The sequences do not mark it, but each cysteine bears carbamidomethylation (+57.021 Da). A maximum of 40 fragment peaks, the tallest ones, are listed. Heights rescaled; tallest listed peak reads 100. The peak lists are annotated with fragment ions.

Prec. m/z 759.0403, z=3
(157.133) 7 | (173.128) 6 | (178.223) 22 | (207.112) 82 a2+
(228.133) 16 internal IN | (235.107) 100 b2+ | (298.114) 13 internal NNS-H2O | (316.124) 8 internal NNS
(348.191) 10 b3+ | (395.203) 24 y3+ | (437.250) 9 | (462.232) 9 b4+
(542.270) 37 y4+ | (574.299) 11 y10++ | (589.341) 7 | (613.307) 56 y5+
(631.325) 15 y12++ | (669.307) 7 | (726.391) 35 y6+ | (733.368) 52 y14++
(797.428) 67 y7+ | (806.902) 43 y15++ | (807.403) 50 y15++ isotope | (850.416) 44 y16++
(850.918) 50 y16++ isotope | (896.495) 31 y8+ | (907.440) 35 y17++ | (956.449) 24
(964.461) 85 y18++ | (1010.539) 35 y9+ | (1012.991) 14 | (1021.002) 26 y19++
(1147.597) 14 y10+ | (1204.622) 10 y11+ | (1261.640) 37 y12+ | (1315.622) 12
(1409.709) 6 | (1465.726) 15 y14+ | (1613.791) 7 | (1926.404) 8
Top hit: YAINNSFGFGGHNVALAFGRY
Probability correct: 99%
Bonds covered: 16 of 20
Species: Mycolicibacterium smegmatis
Neutral mass: 2274.099 Da
Residues the ladder does not order: Y1-A2, G8-F9, G19-Y21

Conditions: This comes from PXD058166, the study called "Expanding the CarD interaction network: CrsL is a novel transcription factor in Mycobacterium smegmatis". The sample comes from Mycolicibacterium smegmatis. The sample: material: cells; genotype: CarD-FLAG; treatment: anhydrotetracycline induction; dose: 1 ng/mL anhydrotetracycline; time: stationary phase (24 h); medium: Middlebrook 7H9 with 0.2% glycerol and 0.05% Tween 80; extract: anti-FLAG immunoprecipitation eluate. The digesting enzyme was trypsin. MS instrument: Orbitrap Fusion Lumos | fragmentation: HCD.